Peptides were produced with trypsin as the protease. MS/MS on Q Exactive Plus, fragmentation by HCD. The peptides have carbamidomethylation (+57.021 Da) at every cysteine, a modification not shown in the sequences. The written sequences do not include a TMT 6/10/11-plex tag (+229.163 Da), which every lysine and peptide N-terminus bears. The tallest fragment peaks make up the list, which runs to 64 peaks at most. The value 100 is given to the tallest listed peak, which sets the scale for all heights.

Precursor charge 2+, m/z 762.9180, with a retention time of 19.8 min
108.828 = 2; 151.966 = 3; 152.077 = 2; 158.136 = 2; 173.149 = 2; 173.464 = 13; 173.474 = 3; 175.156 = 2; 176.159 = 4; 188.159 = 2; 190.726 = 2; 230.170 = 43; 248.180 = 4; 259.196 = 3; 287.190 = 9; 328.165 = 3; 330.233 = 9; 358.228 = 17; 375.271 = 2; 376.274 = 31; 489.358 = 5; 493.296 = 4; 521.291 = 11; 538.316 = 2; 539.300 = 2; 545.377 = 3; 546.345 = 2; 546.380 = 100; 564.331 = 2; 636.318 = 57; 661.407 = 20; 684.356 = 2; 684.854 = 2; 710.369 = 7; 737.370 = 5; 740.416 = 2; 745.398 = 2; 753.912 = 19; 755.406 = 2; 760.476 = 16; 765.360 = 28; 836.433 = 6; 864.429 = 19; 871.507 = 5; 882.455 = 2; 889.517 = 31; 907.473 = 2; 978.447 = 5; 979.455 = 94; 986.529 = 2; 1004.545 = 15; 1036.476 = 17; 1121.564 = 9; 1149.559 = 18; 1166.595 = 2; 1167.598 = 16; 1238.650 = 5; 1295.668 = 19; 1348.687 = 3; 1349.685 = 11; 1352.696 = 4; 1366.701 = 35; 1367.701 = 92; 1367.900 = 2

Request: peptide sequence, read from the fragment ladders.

With m/z 762.9180 and charge 2+, the precursor has a neutral mass of 1523.821 Da.

y series (read from the C-terminus; start 19.018, water plus a proton):
y1 376.274: +357.256 = K(+229.16)
y2 489.358: +113.084 = L/I
y3 546.380: +57.022 = G
y4 661.407: +115.027 = D
y5 760.476: +99.069 = V
y6 889.517: +129.041 = E
y7 1004.545: +115.028 = D
y8 1167.598: +163.053 = Y
y9 1238.650: +71.052 = A
Last y ion to MH+: 286.18 = G with the terminal +229.16

b series, N-terminal residue first, counted from a proton (1.007):
b1 287.190: +286.183 = G with the terminal +229.16
b2 358.228: +71.038 = A
b3 521.291: +163.063 = Y
b4 636.318: +115.027 = D
b5 765.360: +129.042 = E
b6 864.429: +99.069 = V
b7 979.455: +115.026 = D
b8 1036.476: +57.021 = G
b9 1149.559: +113.083 = L/I
Delta (MH+ - H2O - last b): 357.26 = K(+229.16)

Matched to GAYDEVDGLK, 1523.824 Da calc. These steps cannot tell L from I.

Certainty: firm
Peak identities: {"230.170": "whole tag", "259.196": "a1", "287.190": "b1", "330.233": "a2", "358.228": "b2", "376.274": "y1", "489.358": "y2", "493.296": "a3", "521.291": "b3", "546.380": "y3", "636.318": "b4", "661.407": "y4", "737.370": "a5", "753.912": "p-H2O 2+", "760.476": "y5", "765.360": "b5", "836.433": "a6", "864.429": "b6", "871.507": "y6-H2O", "889.517": "y6", "979.455": "b7", "986.529": "y7-H2O", "1004.545": "y7", "1036.476": "b8", "1121.564": "a9", "1149.559": "b9", "1167.598": "y8", "1238.650": "y9"}